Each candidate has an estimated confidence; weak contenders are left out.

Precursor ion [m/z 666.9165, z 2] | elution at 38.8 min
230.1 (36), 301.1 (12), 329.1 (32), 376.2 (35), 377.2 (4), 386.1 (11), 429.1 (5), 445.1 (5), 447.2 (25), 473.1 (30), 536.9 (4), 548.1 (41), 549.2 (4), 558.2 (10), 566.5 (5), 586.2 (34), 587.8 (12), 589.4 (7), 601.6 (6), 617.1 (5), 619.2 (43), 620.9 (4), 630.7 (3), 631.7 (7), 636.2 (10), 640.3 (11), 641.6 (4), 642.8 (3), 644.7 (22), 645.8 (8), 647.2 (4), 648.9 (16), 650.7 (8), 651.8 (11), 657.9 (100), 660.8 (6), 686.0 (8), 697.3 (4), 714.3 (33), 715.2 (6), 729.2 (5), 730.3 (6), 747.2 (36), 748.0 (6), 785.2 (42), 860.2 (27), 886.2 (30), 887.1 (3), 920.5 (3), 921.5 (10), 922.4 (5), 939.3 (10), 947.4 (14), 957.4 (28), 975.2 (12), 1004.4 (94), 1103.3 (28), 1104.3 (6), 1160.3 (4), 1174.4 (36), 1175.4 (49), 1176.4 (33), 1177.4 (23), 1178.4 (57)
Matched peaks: 301.1 a(1), 329.1 b(1), 376.2 y(1), 377.2 y(1) M+1, 386.1 b(2), 429.1 y(2)-H2O, 445.1 a(3), 447.2 y(2), 473.1 b(3), 548.1 y(3), 549.2 y(3) M+1, 558.2 a(4), 586.2 b(4), 619.2 y(4), 657.9 prec-H2O(2+), 697.3 b(5)-NH3, 714.3 b(5), 715.2 b(5) M+1, 729.2 y(5)-H2O, 730.3 y(5)-NH3, 747.2 y(5), 785.2 b(6), 860.2 y(6), 886.2 b(7), 887.1 b(7) M+1, 939.3 b(8)-H2O, 947.4 y(7), 957.4 b(8), 1004.4 y(8)
Possible peptides:
1. (tmt)-VGSLQATAK(tmt) (0.99)
Mods: a TMT 6/10/11-plex tag on the N-terminus and a TMT 6/10/11-plex tag on K9
Monoisotopic mass: 1331.8178 Da
Intensity explained: 61%
Source protein: Leucine-rich repeat-containing protein 7 (Lrrc7, Q80TE7)
Residues: 706-714
Neutral mass: 1331.818 Da
Order not shown by the fragments: none

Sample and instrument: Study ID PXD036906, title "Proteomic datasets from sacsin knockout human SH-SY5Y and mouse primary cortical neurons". The analysed material came from Mus musculus. The proteins had been digested by trypsin. Method used for fragmentation: CID. Low-resolution MS/MS; allow 0.5 m/z on fragment masses.